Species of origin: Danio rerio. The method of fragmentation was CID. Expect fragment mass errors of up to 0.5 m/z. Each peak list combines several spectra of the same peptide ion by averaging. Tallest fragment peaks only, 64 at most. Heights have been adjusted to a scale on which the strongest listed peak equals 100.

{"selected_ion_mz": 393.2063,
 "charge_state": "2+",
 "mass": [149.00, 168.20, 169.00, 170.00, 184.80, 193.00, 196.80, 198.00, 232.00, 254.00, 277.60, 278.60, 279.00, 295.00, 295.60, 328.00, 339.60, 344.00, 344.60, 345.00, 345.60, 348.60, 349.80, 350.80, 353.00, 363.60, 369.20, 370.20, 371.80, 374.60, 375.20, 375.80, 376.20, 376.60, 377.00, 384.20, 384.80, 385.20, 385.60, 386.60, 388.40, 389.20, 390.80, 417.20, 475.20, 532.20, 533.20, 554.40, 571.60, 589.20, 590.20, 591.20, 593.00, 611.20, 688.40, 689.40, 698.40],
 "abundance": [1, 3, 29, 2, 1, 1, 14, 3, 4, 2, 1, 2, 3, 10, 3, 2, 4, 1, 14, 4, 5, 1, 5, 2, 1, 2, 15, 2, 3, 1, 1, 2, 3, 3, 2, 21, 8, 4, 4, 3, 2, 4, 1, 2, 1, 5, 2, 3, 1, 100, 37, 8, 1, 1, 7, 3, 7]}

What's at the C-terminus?
Arginine, symbol R.

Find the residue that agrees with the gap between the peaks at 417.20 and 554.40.
The spacing of 137.20 matches histidine (H), whose residue mass is 137.06.

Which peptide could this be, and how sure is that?
PVGYHGR - 99%

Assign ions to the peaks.
y5	589.20
y5 M+1	590.20
a2	169.00
p-H2O++	384.20
y3	369.20
y6++	344.60
b2	196.80
y5++	295.00
y6	688.40
y4	532.20
y2	232.00
a4	389.20
b5	554.40
y6 M+1	689.40
b4	417.20
y3 M+1	370.20
y4 M+1	533.20

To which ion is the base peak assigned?
m/z 589.20 is due to y5, that is, the last 5 residues (GYHGR), charge 1+.

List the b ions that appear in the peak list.
b2, b4 and b5.